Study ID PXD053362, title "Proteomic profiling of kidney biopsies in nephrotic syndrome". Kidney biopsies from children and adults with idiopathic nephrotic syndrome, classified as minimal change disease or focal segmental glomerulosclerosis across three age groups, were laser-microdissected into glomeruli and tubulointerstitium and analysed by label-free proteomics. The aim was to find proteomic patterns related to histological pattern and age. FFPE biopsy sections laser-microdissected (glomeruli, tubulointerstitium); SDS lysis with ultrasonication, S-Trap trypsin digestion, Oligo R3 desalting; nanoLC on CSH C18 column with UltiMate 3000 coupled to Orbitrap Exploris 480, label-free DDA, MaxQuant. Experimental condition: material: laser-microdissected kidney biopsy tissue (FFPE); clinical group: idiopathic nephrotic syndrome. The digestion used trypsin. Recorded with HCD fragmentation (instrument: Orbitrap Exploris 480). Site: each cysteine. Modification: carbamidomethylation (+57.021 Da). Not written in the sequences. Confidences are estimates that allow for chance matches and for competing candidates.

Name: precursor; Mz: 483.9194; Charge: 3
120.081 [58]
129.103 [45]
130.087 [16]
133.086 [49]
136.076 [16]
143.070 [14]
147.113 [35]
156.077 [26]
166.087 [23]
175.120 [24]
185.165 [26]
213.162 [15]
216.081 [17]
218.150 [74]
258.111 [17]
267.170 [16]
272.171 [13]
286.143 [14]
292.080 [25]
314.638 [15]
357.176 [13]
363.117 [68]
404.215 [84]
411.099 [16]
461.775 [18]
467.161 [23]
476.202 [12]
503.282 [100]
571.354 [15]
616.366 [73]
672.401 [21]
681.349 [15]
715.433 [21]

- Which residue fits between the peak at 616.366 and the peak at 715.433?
  The interval measures 99.067 and matches valine (V), residue mass 99.068.

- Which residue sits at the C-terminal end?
  Lysine, written K.

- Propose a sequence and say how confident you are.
  1. CMALSTAVLVGEAK: 99%

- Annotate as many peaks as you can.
  y1-H2O at 129.103; y1-NH3 at 130.087; y1 at 147.113; internal-VL-CO at 185.165; internal-VL at 213.162; y2 at 218.150; internal-GEA at 258.111; internal-VGE at 286.143; b2 at 292.080; internal-VGEA at 357.176; b3 at 363.117; y4 at 404.215; b4 at 476.202; y5 at 503.282; y6 at 616.366; y7 at 715.433

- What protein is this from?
  Methylmalonate-semialdehyde/malonate-semialdehyde dehydrogenase [acylating], mitochondrial (ALDH6A1, Q02252), residues 317 to 330.

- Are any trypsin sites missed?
  The peptide contains none.